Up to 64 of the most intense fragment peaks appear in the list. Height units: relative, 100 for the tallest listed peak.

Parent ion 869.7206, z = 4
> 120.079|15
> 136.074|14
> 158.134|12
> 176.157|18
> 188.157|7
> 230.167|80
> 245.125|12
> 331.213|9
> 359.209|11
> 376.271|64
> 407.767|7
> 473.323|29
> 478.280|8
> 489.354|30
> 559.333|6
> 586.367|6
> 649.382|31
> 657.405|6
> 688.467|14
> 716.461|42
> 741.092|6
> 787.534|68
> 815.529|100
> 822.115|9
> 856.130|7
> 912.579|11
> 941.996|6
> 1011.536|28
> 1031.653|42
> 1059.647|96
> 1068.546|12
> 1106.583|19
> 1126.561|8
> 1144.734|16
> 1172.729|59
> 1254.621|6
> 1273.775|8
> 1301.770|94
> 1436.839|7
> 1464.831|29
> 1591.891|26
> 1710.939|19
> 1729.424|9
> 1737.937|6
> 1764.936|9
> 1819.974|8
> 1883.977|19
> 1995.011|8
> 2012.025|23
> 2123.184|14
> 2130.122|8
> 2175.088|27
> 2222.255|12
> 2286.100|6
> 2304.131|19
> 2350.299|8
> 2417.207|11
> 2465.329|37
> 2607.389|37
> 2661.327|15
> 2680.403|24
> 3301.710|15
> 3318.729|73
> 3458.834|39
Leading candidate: (tmt)-EK(tmt)VPFIEYQ(deam)GDK(tmt)VQDTNFC(cam)IK(tmt)
ID confidence: likely, 75%
Alternatives: (tmt)-EK(tmt)VPFIEYQGDK(tmt)VQDTNFC(cam)IK(tmt) at M+1, long shot, 20%
Deamidation and a 13C precursor both add about 1 Da.
Protein match: Failed axon connections homolog (NEMVEDRAFT_v1g98829, A7RZI7)
Position in protein: 46-66
Observed mass: 3474.853 Da
Peak assignments (first sequence):
120.08 imm F
136.07 imm Y
230.17 cleaved tag
245.13 int. PF
331.21 a1
359.21 b1
376.27 y1
489.35 y2
649.38 y3
688.47 a2
716.46 b2
787.53 a3
815.53 b3
856.13 b16+++
912.58 b4
942.00 y12++
1011.54 y6
1031.65 a5
1059.65 b5
1126.56 y7
1144.73 a6
1172.73 b6
1254.62 y8
1273.78 a7
1301.77 b7
1436.84 a8
1464.83 b8
1710.94 y10
1995.01 y13-NH3
2012.03 y13
2123.18 b12
2175.09 y14
2222.26 b13
2286.10 y15-H2O
2304.13 y15
2350.30 b14
2417.21 y16
2465.33 b15
2661.33 y18
2680.40 b17

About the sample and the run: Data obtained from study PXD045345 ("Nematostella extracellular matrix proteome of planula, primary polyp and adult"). The sample was sourced from Nematostella vectensis. Sample conditions: material: decellularized mesoglea (extracellular matrix). The enzyme used for digestion was trypsin. Note that the instrument was Q Exactive.